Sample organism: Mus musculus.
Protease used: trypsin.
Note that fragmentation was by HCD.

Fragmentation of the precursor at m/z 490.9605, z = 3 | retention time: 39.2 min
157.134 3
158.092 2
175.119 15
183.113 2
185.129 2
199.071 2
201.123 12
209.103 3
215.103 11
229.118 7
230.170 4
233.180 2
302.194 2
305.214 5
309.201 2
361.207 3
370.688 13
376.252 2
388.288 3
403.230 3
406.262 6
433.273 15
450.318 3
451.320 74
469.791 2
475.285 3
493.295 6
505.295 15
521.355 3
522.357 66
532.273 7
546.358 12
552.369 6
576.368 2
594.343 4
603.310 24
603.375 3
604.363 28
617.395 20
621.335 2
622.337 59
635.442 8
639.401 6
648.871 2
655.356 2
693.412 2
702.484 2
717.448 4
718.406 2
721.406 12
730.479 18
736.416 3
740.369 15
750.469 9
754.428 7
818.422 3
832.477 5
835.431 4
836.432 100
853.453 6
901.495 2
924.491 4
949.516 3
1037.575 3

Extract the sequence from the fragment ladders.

The precursor m/z of 490.9605 at charge 3+ translates to a neutral mass of 1469.860 Da.

From the C-terminus, the y series, with water plus one proton (19.018) as its origin:
y1 451.320: +432.302 = K(+304.21)
y2 522.357: +71.037 = A
y3 635.442: +113.085 = L/I
y4 750.469: +115.027 = D
Remaining mass between the last y ion and MH+: 720.40 = a stretch of undetermined residues

Starting from a proton (1.007), the b series reads from the N-terminus:
b1 406.262: +405.255 = T with the terminal +304.21
b2 493.295: +87.033 = S
b3 622.337: +129.042 = E
b4 721.406: +99.069 = V
b5 836.432: +115.026 = D
b6 949.516: +113.084 = L/I
Whole peptide (MH+, less water) minus the last b ion: 503.34 = possibly A + K(+304.21) (order not shown)

The spectrum matches [+304.2071]-TSEVDLAK[+304.2071], whose calculated mass is 1469.859 Da. The steps do not tell L from I, so the letters chosen there are not shown by the ladders.

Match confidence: firm
Assignments: 451.320 y1 +K[+304.2071], 522.357 y2 +A, 635.442 y3 +L, 750.469 y4 +D, 406.262 b1 +[+304.2071]-T, 493.295 b2 +S, 622.337 b3 +E, 721.406 b4 +V, 836.432 b5 +D, 949.516 b6 +L, 475.285 b2-H2O, 818.422 b5-H2O, 594.343 a3, 693.412 a4, 157.134 int. LA-CO, 185.129 int. LA, 201.123 int. EV-CO, 215.103 int. VD, 229.118 int. EV, 305.214 cleaved tag